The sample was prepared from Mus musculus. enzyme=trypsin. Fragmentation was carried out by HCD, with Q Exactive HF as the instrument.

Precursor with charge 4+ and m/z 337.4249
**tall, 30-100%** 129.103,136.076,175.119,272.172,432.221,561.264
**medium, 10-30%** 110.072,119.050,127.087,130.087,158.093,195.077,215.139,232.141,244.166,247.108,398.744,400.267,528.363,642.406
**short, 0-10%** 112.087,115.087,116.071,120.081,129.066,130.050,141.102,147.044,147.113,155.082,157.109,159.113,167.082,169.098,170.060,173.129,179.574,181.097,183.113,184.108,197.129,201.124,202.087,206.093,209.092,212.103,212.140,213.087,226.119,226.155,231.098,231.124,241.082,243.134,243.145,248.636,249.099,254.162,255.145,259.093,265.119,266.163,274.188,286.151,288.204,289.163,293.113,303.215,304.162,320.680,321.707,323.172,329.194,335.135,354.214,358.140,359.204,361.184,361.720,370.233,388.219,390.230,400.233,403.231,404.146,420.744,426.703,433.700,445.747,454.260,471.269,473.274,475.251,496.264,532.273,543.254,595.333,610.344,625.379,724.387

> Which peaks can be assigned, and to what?
175.119 (y_1 +R), 272.172 (y_2 +P), 400.267 (y_3 +K), 528.363 (y_4 +K), 642.406 (y_5 +N), 321.707 (y_5^2+), 370.233 (y_6^2+ +P), 398.744 (y_7^2+ +G), 266.163 (y_7^3+), 259.093 (b_2 +EE), 157.109 (y_1-H2O), 158.093 (y_1-NH3), 254.162 (y_2-H2O), 255.145 (y_2-NH3), 625.379 (y_5-NH3), 361.720 (y_6-NH3^2+), 390.230 (y_7-NH3^2+), 454.260 (y_8-H2O^2+), 241.082 (b_2-H2O), 404.146 (b_3-H2O), 231.098 (a_2), 112.087 (imm R-NH3), 136.076 (imm Y)

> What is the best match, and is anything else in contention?
- EEYEGPNKKPR (99%)

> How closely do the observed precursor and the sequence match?
That is an error of +5.8 ppm, since the calculated m/z is 337.4229.

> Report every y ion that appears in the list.
y1, y2, y3, y4, y5, y6 and y7.

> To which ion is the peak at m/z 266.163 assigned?
m/z 266.163 is due to y_7^3+, that is, the last 7 residues (GPNKKPR), charge 3+.

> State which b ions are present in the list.
b2.